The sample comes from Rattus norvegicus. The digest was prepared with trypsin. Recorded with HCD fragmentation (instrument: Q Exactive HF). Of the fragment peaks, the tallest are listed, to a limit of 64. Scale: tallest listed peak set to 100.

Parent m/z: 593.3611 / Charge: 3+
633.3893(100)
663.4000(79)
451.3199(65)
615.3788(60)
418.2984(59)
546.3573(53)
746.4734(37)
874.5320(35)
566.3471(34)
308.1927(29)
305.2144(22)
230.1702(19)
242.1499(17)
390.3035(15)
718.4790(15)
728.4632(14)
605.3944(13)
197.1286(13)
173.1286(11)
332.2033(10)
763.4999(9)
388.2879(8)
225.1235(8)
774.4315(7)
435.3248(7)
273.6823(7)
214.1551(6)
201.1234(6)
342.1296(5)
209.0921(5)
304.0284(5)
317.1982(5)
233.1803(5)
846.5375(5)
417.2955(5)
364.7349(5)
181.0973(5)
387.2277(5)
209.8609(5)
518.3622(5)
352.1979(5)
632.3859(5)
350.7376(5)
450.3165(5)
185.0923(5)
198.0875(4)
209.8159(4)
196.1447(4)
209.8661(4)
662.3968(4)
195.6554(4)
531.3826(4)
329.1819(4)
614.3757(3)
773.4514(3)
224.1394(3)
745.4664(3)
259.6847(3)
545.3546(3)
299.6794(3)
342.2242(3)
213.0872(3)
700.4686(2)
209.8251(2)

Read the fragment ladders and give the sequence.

The precursor sits at m/z 593.3611 with charge 3+, so the neutral mass is 1777.061 Da.

y-ion ladder, read starting at the C-terminus, from H2O plus a proton (19.018):
y1 451.3199: +432.3021 = K(+304.21)
y2 566.3471: +115.0272 = D
y3 663.4000: +97.0529 = P
Delta mass, final y ion to intact peptide (MH+): 1114.67 = a gap of unknown composition

Starting from a proton (1.007), the b series reads from the N-terminus:
b1 418.2984: +417.2911 = L/I with the terminal +304.21
b2 546.3573: +128.0589 = Q
b3 633.3893: +87.0320 = S
b4 746.4734: +113.0841 = L/I
b5 874.5320: +128.0586 = Q

Between the cleavages of b 874.5320 and y 663.4000, by the precursor mass: 241.14 = maybe L/I + Q; order not shown

Combined: [TMTpro]-LQSLQ<gap 241.14>PDK[TMTpro]. These steps give only the mass of each gap. Read L as L or I.

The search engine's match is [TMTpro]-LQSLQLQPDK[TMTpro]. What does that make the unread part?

241.14 = LQ (calculated 241.143)
Whole peptide: calculated 1777.059 Da, measured 1777.061.

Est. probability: 99%
Fragment annotation: 173.13: internal SL-CO | 185.09: internal PD-CO | 201.12: internal SL | 213.09: internal PD | 214.16: internal LQ-CO | 242.15: internal LQ | 305.21: intact tag | 329.18: internal QSL | 332.20: y3 2+ | 387.23: y4-H2O 2+ | 390.30: a1 | 418.30: b1 | 451.32: y1 | 518.36: a2 | 546.36: b2 | 566.35: y2 | 605.39: a3 | 615.38: b3-H2O | 633.39: b3 | 663.40: y3 | 718.48: a4 | 728.46: b4-H2O | 746.47: b4 | 773.45: y4-H2O | 774.43: y4-NH3 | 846.54: a5 | 874.53: b5